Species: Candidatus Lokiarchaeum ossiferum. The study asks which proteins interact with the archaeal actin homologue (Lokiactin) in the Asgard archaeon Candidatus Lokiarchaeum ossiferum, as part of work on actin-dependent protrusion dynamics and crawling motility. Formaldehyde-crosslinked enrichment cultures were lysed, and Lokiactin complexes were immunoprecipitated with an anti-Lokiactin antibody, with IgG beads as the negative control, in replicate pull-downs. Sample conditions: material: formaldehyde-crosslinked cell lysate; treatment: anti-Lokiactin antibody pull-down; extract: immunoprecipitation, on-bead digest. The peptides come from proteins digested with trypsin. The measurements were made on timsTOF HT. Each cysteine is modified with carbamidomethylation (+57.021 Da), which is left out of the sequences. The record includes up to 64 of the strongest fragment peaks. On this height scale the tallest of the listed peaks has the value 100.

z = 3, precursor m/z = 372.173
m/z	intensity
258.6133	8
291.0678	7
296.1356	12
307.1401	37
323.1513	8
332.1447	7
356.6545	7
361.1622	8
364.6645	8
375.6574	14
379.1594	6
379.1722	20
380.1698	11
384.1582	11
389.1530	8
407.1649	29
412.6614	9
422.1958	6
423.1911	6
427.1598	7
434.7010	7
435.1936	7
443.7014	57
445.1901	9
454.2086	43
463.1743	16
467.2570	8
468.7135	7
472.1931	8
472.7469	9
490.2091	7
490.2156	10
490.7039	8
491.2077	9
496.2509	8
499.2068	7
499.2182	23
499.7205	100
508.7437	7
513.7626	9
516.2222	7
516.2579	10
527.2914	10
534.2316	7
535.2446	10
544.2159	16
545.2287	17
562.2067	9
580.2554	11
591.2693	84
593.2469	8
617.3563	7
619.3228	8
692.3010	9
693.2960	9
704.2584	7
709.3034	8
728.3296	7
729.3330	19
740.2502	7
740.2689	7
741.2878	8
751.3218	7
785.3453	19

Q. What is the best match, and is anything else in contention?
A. VETGHHFCK (prob. 99%)

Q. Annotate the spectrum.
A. {"296.1356": "y4^2", "307.1401": "y2", "332.1447": "int(GHH)", "364.6645": "y5^2", "434.7010": "y7-H2O^2", "435.1936": "y7-NH3^2", "443.7014": "y7^2", "454.2086": "y3", "499.2182": "y8-H2O^2", "591.2693": "y4", "728.3296": "y5", "785.3453": "y6"}

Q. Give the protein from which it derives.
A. CTCHY-type domain-containing protein (NEF87_002487, A0ABY6HRR0), residues 131 to 139.

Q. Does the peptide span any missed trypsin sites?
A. It has none.

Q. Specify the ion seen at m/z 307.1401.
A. It is y2 at m/z 307.1401: the last 2 residues (CK), charge 1+.

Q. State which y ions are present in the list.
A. y2, y3, y4, y5, y6 and y7.